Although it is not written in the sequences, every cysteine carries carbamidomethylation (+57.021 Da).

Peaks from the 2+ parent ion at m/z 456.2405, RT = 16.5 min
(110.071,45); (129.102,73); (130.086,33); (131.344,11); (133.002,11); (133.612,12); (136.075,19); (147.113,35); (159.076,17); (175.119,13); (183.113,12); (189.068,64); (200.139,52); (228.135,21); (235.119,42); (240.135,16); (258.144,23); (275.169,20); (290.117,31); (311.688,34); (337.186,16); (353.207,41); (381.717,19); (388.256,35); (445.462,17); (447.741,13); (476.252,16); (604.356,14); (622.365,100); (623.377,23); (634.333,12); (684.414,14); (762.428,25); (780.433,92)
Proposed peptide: MGTPHLQK (99%)
Modified residues: none | Chemical formula: C39H66N12O11S | Monoisotopic mass: 910.4695 Da | Precursor error: -3.3 ppm | Share of listed intensity explained: 71% | Bonds covered: 6 of 7 | Order not fixed by the main ion series: P4-H5
Peaks accounted for: imm(H) 110.071 | y1-18 129.102 | y1-17 130.086 | y1 147.113 | internal GT 159.076 | b2 189.068 | internal PH 235.119 | y2-17 258.144 | y2 275.169 | b3 290.117 | y5(2+) 311.688 | y6-18(2+) 353.207 | y7-18(2+) 381.717 | y3 388.256 | y5 622.365 | y7-18 762.428 | y7 780.433

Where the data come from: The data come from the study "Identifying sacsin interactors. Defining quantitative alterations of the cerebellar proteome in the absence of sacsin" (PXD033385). Organisms in this study: Homo sapiens and Mus musculus. Conditions of this sample: strain: C57BL/6; material: cerebellum; genotype: wild type; extract: whole tissue lysate (8 M urea); method: Orbitrap Exploris 480. The enzyme used for digestion was trypsin. MS/MS fragmentation: HCD.